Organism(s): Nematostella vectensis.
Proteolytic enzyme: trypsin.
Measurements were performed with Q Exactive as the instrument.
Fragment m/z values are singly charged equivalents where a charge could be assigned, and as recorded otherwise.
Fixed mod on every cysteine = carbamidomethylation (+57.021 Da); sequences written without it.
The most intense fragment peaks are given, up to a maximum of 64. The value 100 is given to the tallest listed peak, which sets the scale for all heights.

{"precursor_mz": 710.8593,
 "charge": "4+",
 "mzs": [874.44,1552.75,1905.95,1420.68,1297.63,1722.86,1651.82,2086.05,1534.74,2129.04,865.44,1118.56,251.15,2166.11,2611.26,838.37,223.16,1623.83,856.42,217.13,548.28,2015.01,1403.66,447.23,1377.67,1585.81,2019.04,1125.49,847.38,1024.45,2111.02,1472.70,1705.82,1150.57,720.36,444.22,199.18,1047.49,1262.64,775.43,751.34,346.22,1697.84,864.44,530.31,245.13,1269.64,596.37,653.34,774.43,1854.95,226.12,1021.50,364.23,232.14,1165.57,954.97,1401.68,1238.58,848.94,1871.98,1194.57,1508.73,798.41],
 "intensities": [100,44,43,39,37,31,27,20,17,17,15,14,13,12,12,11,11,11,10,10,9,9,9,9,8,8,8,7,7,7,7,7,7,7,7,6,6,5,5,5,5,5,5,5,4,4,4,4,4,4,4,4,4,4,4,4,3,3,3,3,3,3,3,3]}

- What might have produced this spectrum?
    HIIFSAETHNFPTGVAPFPGATTGTGGR (99%)

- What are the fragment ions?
  217.13 is FP-28 internal | 223.16 is a2 | 226.12 is PGA internal | 232.14 is y2 | 245.13 is FP internal | 251.15 is b2 | 346.22 is b3-18 | 364.23 is b3 | 447.23 is y5 | 548.28 is y6 | 720.36 is y8 | 798.41 is b7 | 856.42 is y10-18 | 874.44 is y10 | 1021.50 is y11 | 1118.56 is y12 | 1150.57 is b10 | 1165.57 is y24^2 | 1269.64 is a11 | 1297.63 is b11 | 1534.74 is b14-18 | 1552.75 is b14 | 1623.83 is a15 | 1651.82 is b15 | 1705.82 is b16-17 | 1722.86 is b16

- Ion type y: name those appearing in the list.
  y2, y5, y6, y8, y10, y11, y12 and y24.

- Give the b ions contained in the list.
  b2, b3, b7, b10, b11, b14, b15 and b16.